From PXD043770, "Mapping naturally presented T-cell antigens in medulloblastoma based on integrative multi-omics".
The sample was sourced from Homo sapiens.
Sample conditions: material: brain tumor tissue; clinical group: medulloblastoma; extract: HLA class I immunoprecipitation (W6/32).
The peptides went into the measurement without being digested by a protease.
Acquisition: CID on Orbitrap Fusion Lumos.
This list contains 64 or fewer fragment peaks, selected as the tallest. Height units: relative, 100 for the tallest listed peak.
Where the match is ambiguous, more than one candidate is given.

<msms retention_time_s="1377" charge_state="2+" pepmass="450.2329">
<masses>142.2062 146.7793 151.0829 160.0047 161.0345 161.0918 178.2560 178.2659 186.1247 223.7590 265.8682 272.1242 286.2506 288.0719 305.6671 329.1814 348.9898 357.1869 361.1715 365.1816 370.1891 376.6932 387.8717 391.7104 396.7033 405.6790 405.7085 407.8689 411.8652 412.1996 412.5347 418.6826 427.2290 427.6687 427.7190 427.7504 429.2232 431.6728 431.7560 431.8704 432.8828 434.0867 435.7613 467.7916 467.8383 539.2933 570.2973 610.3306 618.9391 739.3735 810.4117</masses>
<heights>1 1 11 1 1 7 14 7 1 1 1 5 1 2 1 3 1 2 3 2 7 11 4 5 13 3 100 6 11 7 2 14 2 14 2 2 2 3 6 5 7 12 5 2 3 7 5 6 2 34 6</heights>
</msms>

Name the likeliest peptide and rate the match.
REGPVAEAA 95%

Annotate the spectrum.
161.0918	y2
272.1242	y3-H2O
305.6671	b6++
361.1715	y4
370.1891	b7++
396.7033	b8-H2O++
405.7085	b8++
539.2933	b5
610.3306	b6
739.3735	b7
810.4117	b8

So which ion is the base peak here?
The ion at m/z 405.7085 is b8++, corresponding to the first 8 residues (REGPVAEA), charge 2+.

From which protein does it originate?
EP300-interacting inhibitor of differentiation 2B (EID2B, Q96D98), residues 46 to 54.